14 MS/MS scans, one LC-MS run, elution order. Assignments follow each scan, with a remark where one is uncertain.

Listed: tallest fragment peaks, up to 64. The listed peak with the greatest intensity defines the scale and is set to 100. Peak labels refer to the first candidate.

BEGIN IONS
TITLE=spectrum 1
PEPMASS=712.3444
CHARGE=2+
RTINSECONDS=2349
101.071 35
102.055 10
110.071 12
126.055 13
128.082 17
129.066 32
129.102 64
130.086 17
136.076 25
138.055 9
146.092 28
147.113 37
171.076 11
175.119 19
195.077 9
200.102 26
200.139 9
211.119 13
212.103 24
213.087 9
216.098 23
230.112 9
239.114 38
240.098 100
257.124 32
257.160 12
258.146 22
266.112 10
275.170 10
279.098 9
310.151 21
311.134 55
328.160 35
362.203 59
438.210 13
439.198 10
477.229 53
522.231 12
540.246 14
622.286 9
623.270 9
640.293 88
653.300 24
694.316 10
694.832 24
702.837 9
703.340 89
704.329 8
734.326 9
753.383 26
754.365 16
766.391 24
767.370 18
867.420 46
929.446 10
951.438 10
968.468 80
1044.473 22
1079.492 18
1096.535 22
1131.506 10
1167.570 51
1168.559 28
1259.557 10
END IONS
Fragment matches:
147.113	y1
275.170	y2
362.203	y3
477.229	y4
640.293	y5
753.383	y6
867.420	y7
968.468	y8
1096.535	y9
1167.570	y10
257.124	b2
328.160	b3
129.102	y1-18
130.086	y1-17
257.160	y2-18
258.146	y2-17
622.286	y5-18
623.270	y5-17
951.438	y8-17
1079.492	y9-17
239.114	b2-18
240.098	b2-17
310.151	b3-18
311.134	b3-17
438.210	b4-18
439.198	b4-17
540.246	b5-17
653.300	b6-18
767.370	b7-17
929.446	b8-18
1044.473	b9-18
1131.506	b10-18
1259.557	b11-18
101.071	a1
703.340	prec-18^2
200.102	internal-QA
212.103	internal-QT-18
216.098	internal-TN
230.112	internal-QT
279.098	internal-YD
136.076	imm. Y
Suggested sequence: QQAQTNIYDSQK, 99%
Formula: C59H94N18O23
Monoisotopic mass: 1422.6739 Da
Mass error: +0.2 ppm
Bond coverage: 10 of 11
Protein match: Uncharacterized protein (DPMN_074710, A0A9D3YKC3)
Location: 189-200

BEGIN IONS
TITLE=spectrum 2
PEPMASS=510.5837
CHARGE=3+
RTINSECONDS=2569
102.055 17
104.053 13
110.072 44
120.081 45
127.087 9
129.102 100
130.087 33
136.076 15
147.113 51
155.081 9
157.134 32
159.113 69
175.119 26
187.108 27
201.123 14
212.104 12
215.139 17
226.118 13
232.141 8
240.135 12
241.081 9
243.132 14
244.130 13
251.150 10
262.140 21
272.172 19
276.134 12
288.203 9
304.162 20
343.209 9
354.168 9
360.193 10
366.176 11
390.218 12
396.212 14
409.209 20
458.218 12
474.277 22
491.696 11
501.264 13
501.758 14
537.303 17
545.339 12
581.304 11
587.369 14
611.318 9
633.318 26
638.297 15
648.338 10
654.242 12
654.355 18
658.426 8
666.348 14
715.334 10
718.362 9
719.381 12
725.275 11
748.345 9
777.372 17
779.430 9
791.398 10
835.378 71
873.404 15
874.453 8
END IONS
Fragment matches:
147.113	y1
581.304	y4
718.362	y5
638.297	y10^2
458.218	y11^3
715.334	y12^2
130.087	y1-17
129.102	a2
212.104	internal-GPG
102.055	imm. E
110.072	imm. H
136.076	imm. Y
Suggested sequence: VGPGQGEWHYDRK selected as M+1, 75%

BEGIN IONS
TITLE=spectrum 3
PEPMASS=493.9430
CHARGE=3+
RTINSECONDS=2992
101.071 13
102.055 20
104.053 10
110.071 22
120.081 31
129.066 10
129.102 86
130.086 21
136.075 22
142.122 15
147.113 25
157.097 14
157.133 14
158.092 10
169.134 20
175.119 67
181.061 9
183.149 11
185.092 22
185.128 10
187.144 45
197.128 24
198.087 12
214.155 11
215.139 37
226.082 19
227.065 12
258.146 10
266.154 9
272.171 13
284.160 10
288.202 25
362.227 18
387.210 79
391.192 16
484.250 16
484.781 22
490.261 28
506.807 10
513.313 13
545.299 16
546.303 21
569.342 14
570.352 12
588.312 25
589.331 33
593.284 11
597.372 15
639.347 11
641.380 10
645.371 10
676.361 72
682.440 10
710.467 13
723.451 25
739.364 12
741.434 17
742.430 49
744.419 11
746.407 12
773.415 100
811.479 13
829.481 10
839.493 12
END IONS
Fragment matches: none
Suggested sequence: no reliable match

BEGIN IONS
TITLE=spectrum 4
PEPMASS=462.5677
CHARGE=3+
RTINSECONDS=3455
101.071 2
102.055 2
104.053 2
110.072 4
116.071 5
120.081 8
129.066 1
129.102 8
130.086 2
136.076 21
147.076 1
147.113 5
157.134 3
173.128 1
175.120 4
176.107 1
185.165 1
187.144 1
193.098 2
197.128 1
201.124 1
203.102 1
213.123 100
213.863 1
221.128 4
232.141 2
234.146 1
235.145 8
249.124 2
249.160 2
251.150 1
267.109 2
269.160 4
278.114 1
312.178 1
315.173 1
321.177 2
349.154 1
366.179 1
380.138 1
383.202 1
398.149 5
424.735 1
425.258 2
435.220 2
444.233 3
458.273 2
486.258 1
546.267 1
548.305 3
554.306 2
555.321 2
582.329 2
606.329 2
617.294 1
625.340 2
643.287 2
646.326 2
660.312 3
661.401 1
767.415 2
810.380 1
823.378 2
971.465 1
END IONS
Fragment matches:
147.113	y1
234.146	y2
321.177	y3
435.220	y4
548.305	y5
267.109	b2
398.149	b3
129.102	y1-18
130.086	y1-17
380.138	b3-18
102.055	a1
101.071	imm. Q
104.053	imm. M
110.072	imm. H
Suggested sequence: EHMPTQLLNSSK selected as M+1, 90%
Formula: C58H97N17O20S
Monoisotopic mass: 1383.6816 Da
Bond coverage: 7 of 11
Protein match: TROVE domain-containing protein (DPMN_110371, A0A9D4KCI8)
Location: 297-308

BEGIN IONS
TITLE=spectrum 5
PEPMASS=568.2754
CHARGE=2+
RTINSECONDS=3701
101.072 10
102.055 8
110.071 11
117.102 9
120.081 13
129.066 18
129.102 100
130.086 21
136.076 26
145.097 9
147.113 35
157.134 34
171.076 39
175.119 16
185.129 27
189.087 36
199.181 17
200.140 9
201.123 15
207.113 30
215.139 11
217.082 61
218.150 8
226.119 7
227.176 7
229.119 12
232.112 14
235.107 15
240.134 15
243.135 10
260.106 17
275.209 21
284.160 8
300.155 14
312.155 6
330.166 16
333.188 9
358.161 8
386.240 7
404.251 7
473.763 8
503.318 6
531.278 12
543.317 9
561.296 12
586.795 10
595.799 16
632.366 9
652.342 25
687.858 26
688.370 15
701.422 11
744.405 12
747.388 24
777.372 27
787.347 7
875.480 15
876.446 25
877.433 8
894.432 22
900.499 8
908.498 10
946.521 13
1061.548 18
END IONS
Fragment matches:
175.119	y1
333.188	y3
561.296	y5
777.372	y7
876.446	y8
260.106	b2
232.112	a2
Suggested sequence: VC(+57.02)VTDIDASR, 80%

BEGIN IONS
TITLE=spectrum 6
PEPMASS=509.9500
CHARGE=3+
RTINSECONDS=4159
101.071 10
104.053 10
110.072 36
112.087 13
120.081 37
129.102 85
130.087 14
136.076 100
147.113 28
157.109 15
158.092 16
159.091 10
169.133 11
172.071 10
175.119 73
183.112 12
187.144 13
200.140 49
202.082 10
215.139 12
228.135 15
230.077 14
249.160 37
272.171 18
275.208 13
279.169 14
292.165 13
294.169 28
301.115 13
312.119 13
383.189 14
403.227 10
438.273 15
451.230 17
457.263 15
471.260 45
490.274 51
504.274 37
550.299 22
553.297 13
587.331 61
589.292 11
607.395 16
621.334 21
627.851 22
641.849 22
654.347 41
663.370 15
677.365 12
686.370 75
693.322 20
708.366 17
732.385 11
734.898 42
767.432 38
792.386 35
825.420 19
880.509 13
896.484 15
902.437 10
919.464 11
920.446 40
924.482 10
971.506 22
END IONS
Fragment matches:
175.119	y1
490.274	y4
587.331	y5
294.169	y5^2
971.506	y9
686.370	y12^2
279.169	b4^2
471.260	b8^2
641.849	b11^2
677.365	b12^2
157.109	y1-18
158.092	y1-17
825.420	b7-17
924.482	b8-17
504.274	prec-17^3
104.053	imm. M
112.087	imm. R-17
120.081	imm. F
Suggested sequence: RPFRPMGVPPFAR, 99%
Formula: C71H110N22O14S
Monoisotopic mass: 1526.8293 Da
Mass error: -0.7 ppm
Bond coverage: 6 of 12
Protein match: Mammalian ependymin-related protein 1 (DPMN_088272, A0A9D4KTT8)
Location: 99-111

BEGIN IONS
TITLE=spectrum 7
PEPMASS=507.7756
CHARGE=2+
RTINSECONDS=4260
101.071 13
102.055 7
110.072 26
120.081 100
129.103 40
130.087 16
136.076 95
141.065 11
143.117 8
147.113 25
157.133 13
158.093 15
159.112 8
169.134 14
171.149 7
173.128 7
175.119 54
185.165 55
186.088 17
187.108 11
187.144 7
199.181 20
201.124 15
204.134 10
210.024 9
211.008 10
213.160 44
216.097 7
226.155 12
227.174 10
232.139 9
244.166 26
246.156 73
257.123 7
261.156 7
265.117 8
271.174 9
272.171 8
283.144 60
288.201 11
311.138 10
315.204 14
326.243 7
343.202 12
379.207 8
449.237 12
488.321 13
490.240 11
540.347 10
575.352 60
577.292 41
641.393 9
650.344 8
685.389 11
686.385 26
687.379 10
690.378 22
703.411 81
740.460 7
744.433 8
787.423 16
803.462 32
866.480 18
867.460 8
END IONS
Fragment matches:
175.119	y1
288.201	y2
488.321	y4
575.352	y5
703.411	y6
866.480	y7
311.138	b2
158.093	y1-17
271.174	y2-17
685.389	y6-18
686.385	y6-17
343.202	y6-18^2
283.144	a2
173.128	internal-SI-28
199.181	internal-IL-28
201.124	internal-SI
216.097	internal-QS
227.174	internal-IL
101.071	imm. Q
120.081	imm. F
136.076	imm. Y
Suggested sequence: FYQSSILR selected as M+1, 99%
Formula: C47H72N12O13
Monoisotopic mass: 1012.5342 Da
Bond coverage: 6 of 7

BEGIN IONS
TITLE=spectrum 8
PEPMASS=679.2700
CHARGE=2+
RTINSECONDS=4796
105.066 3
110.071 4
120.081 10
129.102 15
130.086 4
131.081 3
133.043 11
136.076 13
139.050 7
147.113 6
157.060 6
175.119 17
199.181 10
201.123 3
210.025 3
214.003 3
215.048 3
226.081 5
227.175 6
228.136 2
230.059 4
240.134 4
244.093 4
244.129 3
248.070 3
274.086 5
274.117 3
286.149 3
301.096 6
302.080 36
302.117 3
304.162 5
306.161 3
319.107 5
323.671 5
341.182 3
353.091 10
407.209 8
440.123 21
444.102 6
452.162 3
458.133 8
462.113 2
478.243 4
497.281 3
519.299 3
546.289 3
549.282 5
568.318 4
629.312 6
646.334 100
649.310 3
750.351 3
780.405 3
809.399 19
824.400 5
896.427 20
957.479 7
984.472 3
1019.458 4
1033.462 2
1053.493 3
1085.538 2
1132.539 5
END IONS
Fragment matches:
175.119	y1
306.161	y2
407.209	y3
478.243	y4
549.282	y5
646.334	y6
323.671	y6^2
809.399	y7
896.427	y8
215.048	b2
302.080	b3
462.113	b4
629.312	y6-17
444.102	b4-18
274.086	a3
230.059	internal-SC(+57.02)-18
240.134	internal-PAA
244.129	internal-AAT
248.070	internal-SC(+57.02)
301.096	internal-ASC(+57.02)-18
319.107	internal-ASC(+57.02)
341.182	internal-PAAT
133.043	imm. C(cam)
136.076	imm. Y
Suggested sequence: C(+39.99)ASC(+57.02)SYPAATMR, 75%

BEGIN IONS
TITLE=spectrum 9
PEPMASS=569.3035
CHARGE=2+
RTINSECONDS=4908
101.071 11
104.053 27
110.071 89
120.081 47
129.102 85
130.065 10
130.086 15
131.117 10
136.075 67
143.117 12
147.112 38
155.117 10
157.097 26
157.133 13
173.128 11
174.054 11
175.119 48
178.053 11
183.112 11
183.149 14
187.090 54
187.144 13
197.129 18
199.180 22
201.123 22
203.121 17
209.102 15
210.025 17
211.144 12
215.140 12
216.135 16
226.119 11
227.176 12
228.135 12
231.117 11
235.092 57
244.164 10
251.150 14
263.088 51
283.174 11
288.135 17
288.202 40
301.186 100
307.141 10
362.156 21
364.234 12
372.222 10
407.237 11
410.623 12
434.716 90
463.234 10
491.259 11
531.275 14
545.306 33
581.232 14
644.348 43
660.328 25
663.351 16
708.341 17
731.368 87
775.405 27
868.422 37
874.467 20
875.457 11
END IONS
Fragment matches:
175.119	y1
288.202	y2
545.306	y4
660.328	y5
731.368	y6
868.422	y7
434.716	y7^2
491.259	y8^2
157.097	b1
407.237	b3
129.102	a1
101.071	imm. Q
110.071	imm. H
Suggested sequence: (+43.01)-LLHADQEIR, 85%
Formula: C48H80N16O16
Monoisotopic mass: 1136.5938 Da
Mass error: -1.2 ppm
Bond coverage: 7 of 8

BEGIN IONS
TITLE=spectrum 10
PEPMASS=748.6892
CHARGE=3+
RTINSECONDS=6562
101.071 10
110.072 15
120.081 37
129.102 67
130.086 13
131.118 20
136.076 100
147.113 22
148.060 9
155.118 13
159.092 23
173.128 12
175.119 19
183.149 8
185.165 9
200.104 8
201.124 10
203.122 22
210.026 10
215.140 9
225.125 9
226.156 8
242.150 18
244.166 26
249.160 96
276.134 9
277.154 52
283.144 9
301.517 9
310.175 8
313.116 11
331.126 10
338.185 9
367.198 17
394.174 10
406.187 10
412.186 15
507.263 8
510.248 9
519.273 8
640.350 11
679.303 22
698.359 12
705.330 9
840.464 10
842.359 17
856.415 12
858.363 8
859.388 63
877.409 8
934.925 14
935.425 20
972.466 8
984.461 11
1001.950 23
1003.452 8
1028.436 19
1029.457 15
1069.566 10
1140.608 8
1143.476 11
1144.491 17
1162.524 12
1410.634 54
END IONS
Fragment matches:
175.119	y1
406.187	y3
519.273	y4
679.303	y5
842.359	y6
1028.436	y7
1143.476	y8
1410.634	y11
877.409	y15^2
934.925	y16^2
984.461	y17^2
277.154	b2
249.160	a2
331.126	internal-N(+0.98)GGT
136.076	imm. Y
159.092	imm. W
935.425	y16^2 iso1
Suggested sequence: YLVN(+0.98)GGTKPAVDWYC(+57.02)LC(+57.02)AR, 90%
Formula: C100H150N26O29S2
Monoisotopic mass: 2243.0503 Da
Mass error: -2.0 ppm
Bond coverage: 11 of 18
Protein match: D-beta-hydroxybutyrate dehydrogenase, mitochondrial (DPMN_032893, A0A9D4M3V8)
Location: 319-337

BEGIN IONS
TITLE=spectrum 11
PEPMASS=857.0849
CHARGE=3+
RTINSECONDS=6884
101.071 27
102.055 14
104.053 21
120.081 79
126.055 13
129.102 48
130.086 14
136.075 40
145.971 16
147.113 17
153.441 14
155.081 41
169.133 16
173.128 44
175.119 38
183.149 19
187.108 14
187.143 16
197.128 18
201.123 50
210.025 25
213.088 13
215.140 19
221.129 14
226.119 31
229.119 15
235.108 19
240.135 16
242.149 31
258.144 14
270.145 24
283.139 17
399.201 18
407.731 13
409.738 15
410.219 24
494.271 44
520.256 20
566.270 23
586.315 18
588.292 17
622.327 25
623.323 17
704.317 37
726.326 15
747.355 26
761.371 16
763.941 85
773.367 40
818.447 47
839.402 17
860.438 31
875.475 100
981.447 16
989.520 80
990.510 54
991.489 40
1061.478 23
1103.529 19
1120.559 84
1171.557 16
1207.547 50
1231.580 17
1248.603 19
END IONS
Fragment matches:
175.119	y1
494.271	y4
622.327	y5
818.447	y7
875.475	y8
989.520	y9
1120.559	y10
1248.603	y11
201.123	b2
747.355	b7
860.438	b8
991.489	b9
1207.547	b11
1103.529	y10-17
1231.580	y11-17
270.145	b3-18
1061.478	b10-17
173.128	a2
155.081	internal-GP
169.133	internal-PV-28
197.128	internal-PV
229.119	internal-DI
240.135	internal-EK-18
242.149	internal-IQ
258.144	internal-EK
101.071	imm. Q
102.055	imm. E
104.053	imm. M
120.081	imm. F
Suggested sequence: ISSSEKDIMSEIQMNGPVQATFR selected as M+1, 99%
Formula: C108H178N30O38S2
Monoisotopic mass: 2567.2360 Da
Bond coverage: 13 of 22
Protein match: Peptidase C1A papain C-terminal domain-containing protein (DPMN_082264, A0A9D4BIN0)
Location: 236-258

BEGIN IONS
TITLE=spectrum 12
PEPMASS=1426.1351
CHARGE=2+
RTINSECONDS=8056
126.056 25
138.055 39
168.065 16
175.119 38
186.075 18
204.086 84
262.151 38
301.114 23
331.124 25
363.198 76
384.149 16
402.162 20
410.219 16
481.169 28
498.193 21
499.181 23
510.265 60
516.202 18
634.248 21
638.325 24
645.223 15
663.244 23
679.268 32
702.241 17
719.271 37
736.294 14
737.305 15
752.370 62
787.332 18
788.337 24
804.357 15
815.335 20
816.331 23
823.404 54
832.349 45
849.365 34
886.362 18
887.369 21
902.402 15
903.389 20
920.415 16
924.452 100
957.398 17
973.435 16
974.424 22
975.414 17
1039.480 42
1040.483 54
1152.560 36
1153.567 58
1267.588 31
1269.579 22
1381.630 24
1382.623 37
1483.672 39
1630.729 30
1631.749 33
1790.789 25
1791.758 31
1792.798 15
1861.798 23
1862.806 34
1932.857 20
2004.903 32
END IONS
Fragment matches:
175.119	y1
262.151	y2
363.198	y3
510.265	y4
1039.480	y9
1152.560	y10
1267.588	y11
1381.630	y12
301.114	b3
402.162	b4
516.202	b5
679.268	b6
736.294	b7
849.365	b8
920.415	b9
384.149	b4-18
498.193	b5-18
499.181	b5-17
832.349	b8-17
902.402	b9-18
903.389	b9-17
973.435	b10-18
974.424	b10-17
331.124	internal-NDT
1040.483	y9 iso1
1382.623	y12 iso1
Suggested sequence: ANDTNYGLAAAC(+57.02)FTNDLNTANT(+27.99)FTSR, 45%; or ANDTNYGLAAAC(+57.02)FTNDLNT(+27.99)ANTFTSR, 40%
The peaks do not settle the modification site.

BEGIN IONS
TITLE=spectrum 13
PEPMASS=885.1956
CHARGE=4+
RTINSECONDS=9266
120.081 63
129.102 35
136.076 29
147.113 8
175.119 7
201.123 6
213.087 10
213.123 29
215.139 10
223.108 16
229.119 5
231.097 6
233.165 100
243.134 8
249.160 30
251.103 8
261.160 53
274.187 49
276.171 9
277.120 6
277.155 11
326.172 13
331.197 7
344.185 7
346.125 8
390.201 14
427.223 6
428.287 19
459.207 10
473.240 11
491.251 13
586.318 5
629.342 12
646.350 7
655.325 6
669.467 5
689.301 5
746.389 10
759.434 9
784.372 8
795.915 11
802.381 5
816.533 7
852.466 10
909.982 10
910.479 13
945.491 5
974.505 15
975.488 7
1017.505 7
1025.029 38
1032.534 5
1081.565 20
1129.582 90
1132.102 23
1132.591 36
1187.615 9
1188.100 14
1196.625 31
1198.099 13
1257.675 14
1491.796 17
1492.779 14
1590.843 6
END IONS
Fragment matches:
175.119	y1
274.187	y2
646.350	y6
759.434	y7
945.491	y9
1032.534	y10
1129.582	y11
1257.675	y12
629.342	y12^2
1491.796	y14
746.389	y14^2
1590.843	y15
795.915	y15^2
852.466	y16^2
909.982	y17^2
974.505	y18^2
1025.029	y19^2
1081.565	y20^2
1132.102	y21^2
1196.625	y22^2
1187.615	y22-18^2
1188.100	y22-17^2
201.123	internal-LS
213.087	internal-ET-18
215.139	internal-TL
229.119	internal-DI
231.097	internal-ET
233.165	internal-FL-28
243.134	internal-LE
261.160	internal-FL
276.171	internal-KF
346.125	internal-TED
390.201	internal-FLE
459.207	internal-LTED
491.251	internal-FLET
120.081	imm. F
910.479	y17^2 iso1
Suggested sequence: TPEWN(+0.98)EKFLETLTEDIVSFKPSGELGLSDVR, 75%; or TPEWNEKFLETLTEDIVSFKPSGELGLSDVR selected as M+1, 15%
Deamidation and a 13C precursor both add about 1 Da.
Protein match: TLDc domain-containing protein (DPMN_118903, A0A9D4JNY0)
Location: 193-223

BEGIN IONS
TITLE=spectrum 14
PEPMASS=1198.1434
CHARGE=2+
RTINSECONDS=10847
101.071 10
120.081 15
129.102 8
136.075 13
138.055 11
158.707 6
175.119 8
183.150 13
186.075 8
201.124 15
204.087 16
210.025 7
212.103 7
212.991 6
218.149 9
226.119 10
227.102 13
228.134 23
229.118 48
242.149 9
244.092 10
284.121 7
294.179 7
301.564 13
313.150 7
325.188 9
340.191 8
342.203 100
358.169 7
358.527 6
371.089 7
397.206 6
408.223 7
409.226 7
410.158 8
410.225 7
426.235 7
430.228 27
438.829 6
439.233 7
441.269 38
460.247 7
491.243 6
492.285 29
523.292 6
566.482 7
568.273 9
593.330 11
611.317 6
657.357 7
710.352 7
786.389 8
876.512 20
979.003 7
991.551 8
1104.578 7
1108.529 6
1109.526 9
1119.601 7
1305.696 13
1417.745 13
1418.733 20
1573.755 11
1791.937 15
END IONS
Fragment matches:
294.179	y2
492.285	y4
593.330	y5
876.512	y8
991.551	y9
1119.601	y10
1305.696	y12
1791.937	y16
229.118	b2
441.269	b4
129.102	y1-18
201.124	a2
101.071	imm. Q
120.081	imm. F
136.075	imm. Y
Suggested sequence: DIVLYPELFSVQN(+0.98)GLLTPTFK, 90%; or DILVYPELFSVQN(+0.98)GLLTPTFK, 5%
Two adjacent residues could be the other way round.
Formula: C114H175N23O33
Monoisotopic mass: 2394.2723 Da
Mass error: -0.0 ppm
Bond coverage: 10 of 20
Protein match: Long-chain-fatty-acid--CoA ligase (DPMN_032530, A0A9D4M575)
Location: 647-667

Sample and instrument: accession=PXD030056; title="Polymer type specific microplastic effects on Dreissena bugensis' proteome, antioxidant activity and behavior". Taxonomy: Dreissena rostriformis bugensis. Sample conditions: material: digestive gland. Proteins were digested with trypsin. Analysis was carried out on Q Exactive HF-X.